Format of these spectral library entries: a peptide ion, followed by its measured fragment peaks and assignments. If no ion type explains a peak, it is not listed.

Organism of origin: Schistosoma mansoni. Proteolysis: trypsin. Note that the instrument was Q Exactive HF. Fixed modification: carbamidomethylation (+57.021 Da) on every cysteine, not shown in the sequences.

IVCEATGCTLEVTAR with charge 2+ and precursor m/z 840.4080
133.043	16	C(cam) immonium
173.092	2	internal-AT
175.119	7	y1
185.165	18	a2
213.160	10	b2
246.155	2	y2
260.106	7	internal-VC
262.085	8	internal-CT
290.080	21	internal-CE
347.203	11	y3
361.117	20	internal-CEA
373.190	12	b3
389.149	2	internal-VCE
446.271	14	y4
460.185	2	internal-VCEA
462.168	2	internal-CEAT
502.230	3	b4
575.311	11	y5
688.400	10	y6
789.445	20	y7
949.476	25	y8
1006.498	92	y9
1089.533	5	y10-H2O
1107.544	100	y10
1178.581	90	y11
1289.614	11	y12-H2O
1307.623	42	y12
1467.647	47	y13
Conf.: 99%